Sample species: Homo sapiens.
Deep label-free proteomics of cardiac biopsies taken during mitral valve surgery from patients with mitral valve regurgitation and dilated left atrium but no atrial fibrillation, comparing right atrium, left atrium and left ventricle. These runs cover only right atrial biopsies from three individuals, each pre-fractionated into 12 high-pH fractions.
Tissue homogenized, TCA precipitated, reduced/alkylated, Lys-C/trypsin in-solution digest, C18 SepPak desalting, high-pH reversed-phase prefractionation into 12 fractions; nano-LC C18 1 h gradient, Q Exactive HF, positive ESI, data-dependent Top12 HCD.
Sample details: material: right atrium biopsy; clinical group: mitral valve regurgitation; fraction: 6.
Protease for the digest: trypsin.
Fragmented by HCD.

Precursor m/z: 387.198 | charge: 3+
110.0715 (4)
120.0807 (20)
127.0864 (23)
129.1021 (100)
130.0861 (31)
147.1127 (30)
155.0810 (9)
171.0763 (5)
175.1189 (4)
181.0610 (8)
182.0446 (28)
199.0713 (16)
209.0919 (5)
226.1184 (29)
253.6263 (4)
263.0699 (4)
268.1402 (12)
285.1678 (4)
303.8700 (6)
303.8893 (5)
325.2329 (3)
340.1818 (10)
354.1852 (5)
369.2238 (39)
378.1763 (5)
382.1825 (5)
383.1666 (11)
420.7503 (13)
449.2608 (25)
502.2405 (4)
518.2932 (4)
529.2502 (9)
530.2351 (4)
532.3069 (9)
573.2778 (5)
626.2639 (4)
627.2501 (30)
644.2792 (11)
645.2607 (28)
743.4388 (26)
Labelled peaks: y1-H2O (129.1021), y1-NH3 (130.0861), y1 (147.1127), b2-CH4SO (199.0713), b2 (263.0699), y7^2+ (420.7503), y8^2+ (449.2608), y4 (518.2932), y6 (743.4388)
Call: DM[+15.9949]GPPKENKK
Assignment confidence: 0.99
PTMs: oxidation on M2
Chemical formula: C48H82N14O17S
Calculated mass: 1158.5703 Da
Share of listed intensity explained: 42%
Backbone bonds with an ion: 5 of 9
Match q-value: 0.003
Precursor neutral mass: 1158.572 Da